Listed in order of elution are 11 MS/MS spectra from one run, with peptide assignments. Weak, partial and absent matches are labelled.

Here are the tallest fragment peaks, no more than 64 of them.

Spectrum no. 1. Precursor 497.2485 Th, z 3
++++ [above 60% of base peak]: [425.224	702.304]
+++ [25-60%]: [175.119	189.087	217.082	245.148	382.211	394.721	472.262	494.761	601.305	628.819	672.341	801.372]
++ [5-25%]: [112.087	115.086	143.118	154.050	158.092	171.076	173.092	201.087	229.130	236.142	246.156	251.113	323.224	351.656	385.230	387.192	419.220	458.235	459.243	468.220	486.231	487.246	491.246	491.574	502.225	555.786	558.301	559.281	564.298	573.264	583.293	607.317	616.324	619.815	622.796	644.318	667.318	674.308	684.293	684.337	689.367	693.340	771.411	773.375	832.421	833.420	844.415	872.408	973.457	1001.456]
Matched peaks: 112.087 -> Imm-R-17, 158.092 -> y1-17, 173.092 -> internal AE-28, 175.119 -> y1, 189.087 -> a2, 201.087 -> internal AE, 217.082 -> b2, 229.130 -> y2-17, 236.142 -> y4-18^2, 245.148 -> y4^2, 246.156 -> y2, 351.656 -> b6^2, 382.211 -> y10^3, 385.230 -> y3-17, 394.721 -> y7^2, 425.224 -> y11^3, 459.243 -> y8^2, 472.262 -> y4-17, 486.231 -> internal EERA, 491.246 -> prec-18^3, 491.574 -> prec-17^3, 494.761 -> y9^2, 502.225 -> b4, 564.298 -> y10-17^2, 573.264 -> b5, 601.305 -> y5-17, 622.796 -> b11^2, 628.819 -> y11-17^2, 672.341 -> y6-17, 674.308 -> a6, 684.293 -> b6-18, 689.367 -> y6, 693.340 -> y12-17^2, 702.304 -> b6, 771.411 -> y7-17, 773.375 -> a7, 801.372 -> b7, 844.415 -> a8, 872.408 -> b8, 973.457 -> a9, 1001.456 -> b9
Likeliest peptide: SEERAEVAESRAR (almost certain)
PTMs: none; Calculated monoisotopic mass: 1488.7281 Da; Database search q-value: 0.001

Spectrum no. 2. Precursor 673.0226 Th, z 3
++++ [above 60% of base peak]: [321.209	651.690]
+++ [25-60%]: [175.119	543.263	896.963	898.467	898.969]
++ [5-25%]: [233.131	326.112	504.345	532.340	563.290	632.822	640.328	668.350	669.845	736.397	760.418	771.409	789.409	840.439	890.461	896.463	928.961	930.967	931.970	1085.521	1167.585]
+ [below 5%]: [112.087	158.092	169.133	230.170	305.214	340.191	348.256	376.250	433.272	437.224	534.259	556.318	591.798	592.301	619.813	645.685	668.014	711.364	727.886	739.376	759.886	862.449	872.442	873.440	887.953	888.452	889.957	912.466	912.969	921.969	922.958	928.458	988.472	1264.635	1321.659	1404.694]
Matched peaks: 112.087 -> Imm-R-17, 158.092 -> y1-17, 175.119 -> y1, 305.214 -> tag ion, 348.256 -> a1, 376.250 -> b1, 433.272 -> b2, 504.345 -> a3, 532.340 -> b3, 556.318 -> y6, 632.822 -> y14-17^2, 651.690 -> prec-64^3, 669.845 -> y15^2, 736.397 -> b5, 759.886 -> b14^2, 771.409 -> y9, 872.442 -> b17^2, 912.969 -> b18-18^2, 921.969 -> b18^2, 1167.585 -> y13-17, 1264.635 -> y14-17, 1321.659 -> y15-17
Likeliest peptide: (+304.21)-AGVM(+15.99)GPP(+15.99)GSRGASGPAGVR (more likely than not)

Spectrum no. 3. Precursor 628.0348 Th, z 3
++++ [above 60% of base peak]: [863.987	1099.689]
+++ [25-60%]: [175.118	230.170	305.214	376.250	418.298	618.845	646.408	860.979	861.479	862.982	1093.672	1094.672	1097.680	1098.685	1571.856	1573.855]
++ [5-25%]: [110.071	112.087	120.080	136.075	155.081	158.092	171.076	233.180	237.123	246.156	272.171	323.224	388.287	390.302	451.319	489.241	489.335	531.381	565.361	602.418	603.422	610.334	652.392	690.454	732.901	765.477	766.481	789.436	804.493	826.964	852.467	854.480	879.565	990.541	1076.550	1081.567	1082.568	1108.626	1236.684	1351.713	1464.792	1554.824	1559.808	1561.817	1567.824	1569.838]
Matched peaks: 112.087 -> Imm-R-17, 158.092 -> y1-17, 175.118 -> y1, 246.156 -> y2, 305.214 -> tag ion, 390.302 -> a1, 418.298 -> b1, 531.381 -> b2, 610.334 -> y8-17^2, 618.845 -> y8^2, 646.408 -> b3, 732.901 -> y10^2, 804.493 -> y4-17, 990.541 -> b6, 1108.626 -> y7, 1236.684 -> y8, 1351.713 -> y9, 1464.792 -> y10
Likeliest peptide: (+304.21)-ILDQSEAE(+14.02)K(+304.21)AR (highly likely)
PTMs: a TMTpro tag on the N-terminus, methylation on E8 and a TMTpro tag on K9; Calculated monoisotopic mass: 1881.0817 Da; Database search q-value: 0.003

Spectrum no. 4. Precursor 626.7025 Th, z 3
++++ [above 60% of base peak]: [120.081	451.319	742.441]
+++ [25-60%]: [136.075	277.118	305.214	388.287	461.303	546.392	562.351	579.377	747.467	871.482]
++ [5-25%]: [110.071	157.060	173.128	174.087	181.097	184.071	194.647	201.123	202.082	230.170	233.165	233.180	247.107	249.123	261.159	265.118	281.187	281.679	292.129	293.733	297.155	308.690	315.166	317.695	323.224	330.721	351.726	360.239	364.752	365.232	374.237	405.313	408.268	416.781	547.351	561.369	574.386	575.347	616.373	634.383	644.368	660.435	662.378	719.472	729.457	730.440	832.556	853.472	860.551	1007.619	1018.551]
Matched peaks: 120.081 -> Imm-F, 136.075 -> Imm-Y, 173.128 -> internal SL-28, 174.087 -> internal NS-28, 184.071 -> internal NS-18, 201.123 -> internal SL, 202.082 -> internal NS, 233.165 -> internal LF-28, 249.123 -> internal FE-28, 261.159 -> internal LF, 277.118 -> internal FE, 281.679 -> y2-17^2, 292.129 -> internal YQ, 297.155 -> internal NSL-18, 305.214 -> tag ion, 315.166 -> internal NSL, 330.721 -> b3^2, 365.232 -> b4-18^2, 374.237 -> b4^2, 451.319 -> y1, 546.392 -> b2, 547.351 -> internal K(+304.21)N, 561.369 -> y2-18, 562.351 -> y2-17, 579.377 -> y2, 616.373 -> internal K(+304.21)NS-18, 634.383 -> internal K(+304.21)NS, 660.435 -> b3, 719.472 -> a4, 729.457 -> b4-18, 730.440 -> b4-17, 742.441 -> y3, 747.467 -> b4, 832.556 -> a5, 853.472 -> y4-18, 860.551 -> b5, 871.482 -> y4, 1007.619 -> b6, 1018.551 -> y5
Likeliest peptide: LK(+304.21)NSLFEYQK(+304.21) (almost certain)
PTMs: a TMTpro tag on K2 and a TMTpro tag on K10; Calculated monoisotopic mass: 1877.0908 Da; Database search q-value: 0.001

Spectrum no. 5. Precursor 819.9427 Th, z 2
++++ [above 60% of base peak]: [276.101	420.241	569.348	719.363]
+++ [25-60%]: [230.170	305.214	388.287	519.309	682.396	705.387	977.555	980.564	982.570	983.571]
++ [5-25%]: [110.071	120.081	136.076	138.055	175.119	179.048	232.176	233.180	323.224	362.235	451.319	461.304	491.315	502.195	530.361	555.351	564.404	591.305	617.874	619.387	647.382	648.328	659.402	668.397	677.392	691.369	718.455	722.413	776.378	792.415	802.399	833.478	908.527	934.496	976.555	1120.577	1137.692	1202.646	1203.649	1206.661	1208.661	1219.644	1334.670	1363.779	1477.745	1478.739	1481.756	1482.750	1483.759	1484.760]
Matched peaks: 179.048 -> y1, 276.101 -> y2, 305.214 -> tag ion, 420.241 -> b1, 491.315 -> a2, 502.195 -> y4, 519.309 -> b2, 569.348 -> b4^2, 617.874 -> b5^2, 659.402 -> internal K(+304.21)PE, 677.392 -> a3, 682.396 -> b6^2, 705.387 -> b3, 718.455 -> internal VWK(+304.21), 722.413 -> b7-17^2, 934.496 -> y5, 1120.577 -> y6, 1137.692 -> b4, 1219.644 -> y7, 1363.779 -> b6
Likeliest peptide: (+304.21)-DVWK(+304.21)PEPC(+57.02) (almost certain)
PTMs: a TMTpro tag on the N-terminus, a TMTpro tag on K4 and carbamidomethylation on C8; Calculated monoisotopic mass: 1637.8733 Da; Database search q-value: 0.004

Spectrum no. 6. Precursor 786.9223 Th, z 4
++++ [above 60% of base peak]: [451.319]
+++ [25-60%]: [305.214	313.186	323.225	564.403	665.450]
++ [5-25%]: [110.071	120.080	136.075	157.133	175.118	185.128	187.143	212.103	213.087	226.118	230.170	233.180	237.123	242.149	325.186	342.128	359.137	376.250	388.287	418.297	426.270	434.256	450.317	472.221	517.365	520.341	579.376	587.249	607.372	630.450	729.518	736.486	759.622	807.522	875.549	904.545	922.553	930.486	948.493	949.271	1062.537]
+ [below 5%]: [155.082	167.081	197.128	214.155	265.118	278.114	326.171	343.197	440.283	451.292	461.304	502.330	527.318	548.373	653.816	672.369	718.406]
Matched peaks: 136.075 -> Imm-Y, 157.133 -> a2, 185.128 -> b2, 212.103 -> internal NP, 213.087 -> internal PD, 214.155 -> internal IQ-28, 237.123 -> internal TY-28, 242.149 -> internal IQ, 265.118 -> internal TY, 278.114 -> internal YN, 305.214 -> tag ion, 313.186 -> b3, 325.186 -> internal QLT-18, 342.128 -> internal PDE, 343.197 -> internal QLT, 359.137 -> internal PNM(+15.99), 426.270 -> b4, 451.319 -> y1, 472.221 -> internal PNM(+15.99)I, 502.330 -> internal SK(+304.21)-18, 520.341 -> internal SK(+304.21), 527.318 -> b5, 564.403 -> y2, 587.249 -> internal PNM(+15.99)ID, 607.372 -> internal SSK(+304.21), 665.450 -> y3, 672.369 -> b6-18, 736.486 -> y4, 807.522 -> y5, 904.545 -> y6-18, 922.553 -> y6, 948.493 -> internal PDESSK(+304.21)
Likeliest peptide: AIQLTYNPDESSK(+304.21)PNM(+15.99)IDAATLK(+304.21) (about even); or AIQLTYNPDESSK(+304.21)P(+15.99)NMIDAATLK(+304.21) (less likely); or AIQLTYNP(+15.99)DESSK(+304.21)PNMIDAATLK(+304.21) (less likely)

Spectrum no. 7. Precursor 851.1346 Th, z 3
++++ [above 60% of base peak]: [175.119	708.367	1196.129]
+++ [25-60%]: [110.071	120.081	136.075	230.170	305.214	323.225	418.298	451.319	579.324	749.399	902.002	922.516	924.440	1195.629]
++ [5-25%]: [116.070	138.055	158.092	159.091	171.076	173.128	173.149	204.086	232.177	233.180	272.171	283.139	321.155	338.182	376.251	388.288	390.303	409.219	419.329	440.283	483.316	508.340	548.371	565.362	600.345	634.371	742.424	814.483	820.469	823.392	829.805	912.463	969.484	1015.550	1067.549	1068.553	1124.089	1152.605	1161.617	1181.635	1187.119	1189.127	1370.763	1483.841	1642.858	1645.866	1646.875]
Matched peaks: none
Likeliest peptide: no reliable match

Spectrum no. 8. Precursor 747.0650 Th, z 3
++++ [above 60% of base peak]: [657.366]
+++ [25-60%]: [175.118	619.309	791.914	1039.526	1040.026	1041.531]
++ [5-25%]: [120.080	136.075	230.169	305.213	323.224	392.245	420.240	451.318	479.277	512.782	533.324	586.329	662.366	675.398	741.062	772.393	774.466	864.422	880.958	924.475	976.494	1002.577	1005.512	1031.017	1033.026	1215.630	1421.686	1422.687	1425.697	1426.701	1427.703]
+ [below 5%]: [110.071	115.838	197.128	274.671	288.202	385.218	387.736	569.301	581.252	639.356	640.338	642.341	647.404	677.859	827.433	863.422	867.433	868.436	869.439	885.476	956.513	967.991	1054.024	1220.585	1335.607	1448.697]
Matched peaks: 175.118 -> y1, 197.128 -> internal PV, 288.202 -> y2, 305.213 -> tag ion, 385.218 -> y3-17, 392.245 -> b1, 479.277 -> b2, 569.301 -> y5-17, 586.329 -> y5, 639.356 -> y6-18, 640.338 -> y6-17, 647.404 -> a4, 657.366 -> y6, 675.398 -> b4, 741.062 -> prec-18^3, 772.393 -> y7, 774.466 -> b5, 880.958 -> y17^2, 885.476 -> y8, 924.475 -> y18^2, 956.513 -> y9, 1215.630 -> y12, 1335.607 -> y13-17, 1448.697 -> y14-17
Likeliest peptide: (+304.21)-SSPVVIDASTAIDAPSNLR with a sodium ion in place of a proton (+21.982 Da) (unlocalised) (highly likely)

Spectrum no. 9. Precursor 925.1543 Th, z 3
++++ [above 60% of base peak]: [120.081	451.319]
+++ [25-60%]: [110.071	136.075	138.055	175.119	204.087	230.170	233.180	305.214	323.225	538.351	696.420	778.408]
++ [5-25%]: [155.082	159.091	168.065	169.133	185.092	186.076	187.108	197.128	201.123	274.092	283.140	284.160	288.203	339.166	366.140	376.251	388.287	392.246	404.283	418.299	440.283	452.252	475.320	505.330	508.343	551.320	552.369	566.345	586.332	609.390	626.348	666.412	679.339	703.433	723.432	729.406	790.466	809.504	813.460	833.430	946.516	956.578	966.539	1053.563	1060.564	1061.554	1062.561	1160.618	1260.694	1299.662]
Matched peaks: 120.081 -> Imm-F, 305.214 -> tag ion, 418.299 -> b1, 451.319 -> y1, 475.320 -> b2, 538.351 -> y2, 609.390 -> y3, 696.420 -> y4, 809.504 -> y5, 833.430 -> b5, 946.516 -> b6, 956.578 -> y6, 1061.554 -> b7, 1062.561 -> b7 iso1, 1160.618 -> b8
Likeliest peptide: (+304.21)-LGEDNIN(+0.98)VVEGNEQFISASK(+304.21) selected as M+1 (highly likely)
PTMs: a TMTpro tag on the N-terminus, deamidation on N7 and a TMTpro tag on K20; Calculated monoisotopic mass: 2771.4474 Da

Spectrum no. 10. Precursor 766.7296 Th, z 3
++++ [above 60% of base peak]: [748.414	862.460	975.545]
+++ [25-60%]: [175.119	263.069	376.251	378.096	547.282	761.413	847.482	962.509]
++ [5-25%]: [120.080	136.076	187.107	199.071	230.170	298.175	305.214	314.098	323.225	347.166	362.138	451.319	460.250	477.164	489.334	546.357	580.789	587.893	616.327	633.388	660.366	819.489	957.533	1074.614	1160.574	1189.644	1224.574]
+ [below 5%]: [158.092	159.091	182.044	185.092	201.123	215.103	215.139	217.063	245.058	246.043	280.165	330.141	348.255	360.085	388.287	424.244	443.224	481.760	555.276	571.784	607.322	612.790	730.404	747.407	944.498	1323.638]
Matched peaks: 158.092 -> y1-17, 175.119 -> y1, 187.107 -> internal DV-28, 201.123 -> internal LS, 215.103 -> internal DV, 215.139 -> internal LT, 263.069 -> internal DM(+15.99), 305.214 -> tag ion, 330.141 -> y3-17, 347.166 -> y3, 348.255 -> a1, 362.138 -> internal VDM(+15.99), 376.251 -> b1, 378.096 -> internal DM(+15.99)D, 443.224 -> y4-17, 460.250 -> y4, 477.164 -> internal DVDM(+15.99), 489.334 -> b2, 546.357 -> b3, 547.282 -> y5, 633.388 -> b4, 660.366 -> y6, 730.404 -> b5-18, 748.414 -> b5, 761.413 -> y7, 819.489 -> a6, 847.482 -> b6, 862.460 -> y8, 944.498 -> b7-18, 957.533 -> y9-18, 962.509 -> b7, 975.545 -> y9, 1074.614 -> y10, 1160.574 -> b9-64, 1189.644 -> y11, 1224.574 -> b9, 1323.638 -> b10
Likeliest peptide: (+304.21)-ALGSDVDM(+15.99)DVLTTLSLGDR (almost certain)
PTMs: a TMTpro tag on the N-terminus and oxidation on M8; Calculated monoisotopic mass: 2297.1745 Da; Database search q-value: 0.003

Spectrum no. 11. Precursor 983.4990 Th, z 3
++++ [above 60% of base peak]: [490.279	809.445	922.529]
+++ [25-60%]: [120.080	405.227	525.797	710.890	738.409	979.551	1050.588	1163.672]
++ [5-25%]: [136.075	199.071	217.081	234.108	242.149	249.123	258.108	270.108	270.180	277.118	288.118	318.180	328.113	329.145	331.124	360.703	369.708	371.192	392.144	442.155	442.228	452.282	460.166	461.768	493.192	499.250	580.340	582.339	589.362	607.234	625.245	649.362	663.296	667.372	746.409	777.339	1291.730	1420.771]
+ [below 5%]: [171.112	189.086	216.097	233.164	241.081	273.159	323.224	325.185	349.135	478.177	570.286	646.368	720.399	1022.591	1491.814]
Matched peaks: 120.080 -> Imm-F, 136.075 -> Imm-Y, 171.112 -> internal IG, 216.097 -> y2-18, 217.081 -> y2-17, 234.108 -> y2, 242.149 -> internal LQ, 249.123 -> internal FE-28, 258.108 -> internal QE, 270.108 -> internal EAS-18, 270.180 -> internal LVG, 277.118 -> internal FE, 288.118 -> internal EAS, 318.180 -> internal GLF, 329.145 -> internal QEA, 331.124 -> y3-18, 349.135 -> y3, 371.192 -> internal LQE, 392.144 -> internal FED, 442.228 -> internal ALQE, 452.282 -> b1, 460.166 -> y4-18, 478.177 -> y4, 493.192 -> internal FEDT, 580.340 -> b2, 607.234 -> y5-18, 625.245 -> y5, 649.362 -> b3-18, 667.372 -> b3, 720.399 -> b4-18, 738.409 -> b4, 777.339 -> y7-18, 809.445 -> b5, 922.529 -> b6, 979.551 -> b7, 1022.591 -> a8, 1050.588 -> b8, 1163.672 -> b9, 1291.730 -> b10, 1420.771 -> b11, 1491.814 -> b12
Likeliest peptide: (+304.21)-FQSAAIGALQEASEAYLVGLFEDTN (almost certain)
PTMs: a TMTpro tag on the N-terminus; Calculated monoisotopic mass: 2947.4776 Da; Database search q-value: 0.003

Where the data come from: The sample is from Homo sapiens. Proteolysis: trypsin. Fragmentation: HCD; instrument: Orbitrap Exploris 480.